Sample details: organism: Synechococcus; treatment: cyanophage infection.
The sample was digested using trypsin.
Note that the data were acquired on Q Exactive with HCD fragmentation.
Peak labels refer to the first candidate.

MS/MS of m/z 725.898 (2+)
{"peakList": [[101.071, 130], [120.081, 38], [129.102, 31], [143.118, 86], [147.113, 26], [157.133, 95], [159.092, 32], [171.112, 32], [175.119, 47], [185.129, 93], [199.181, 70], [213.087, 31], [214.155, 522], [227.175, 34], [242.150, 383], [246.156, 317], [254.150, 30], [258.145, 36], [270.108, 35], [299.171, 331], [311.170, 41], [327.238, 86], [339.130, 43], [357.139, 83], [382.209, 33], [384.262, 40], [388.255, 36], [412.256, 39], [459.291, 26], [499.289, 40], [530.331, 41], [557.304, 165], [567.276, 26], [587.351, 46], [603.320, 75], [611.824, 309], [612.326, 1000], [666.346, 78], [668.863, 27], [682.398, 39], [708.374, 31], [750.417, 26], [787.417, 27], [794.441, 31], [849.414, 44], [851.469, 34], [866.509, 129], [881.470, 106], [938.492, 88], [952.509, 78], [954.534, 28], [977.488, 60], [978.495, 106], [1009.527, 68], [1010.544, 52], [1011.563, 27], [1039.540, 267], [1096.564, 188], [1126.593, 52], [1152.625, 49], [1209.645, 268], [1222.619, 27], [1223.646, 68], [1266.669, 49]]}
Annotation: 147.113 y(1); 459.291 y(4); 530.331 y(5); 794.441 y(7); 881.470 y(8); 952.509 y(9); 1039.540 y(10); 1152.625 y(11); 1209.645 y(12); 242.150 b(2); 299.171 b(3); 412.256 b(4); 499.289 b(5); 129.102 y(1)-H2O; 101.071 a(1); 214.155 a(2); 384.262 a(4); 258.145 internal-GIS
Shortlist:
  [Carbamidomethyl]-ALGISASTYAQALK, likely, 65%
  another sequence or form, long shot, 35%
Observed mass: 1449.781 Da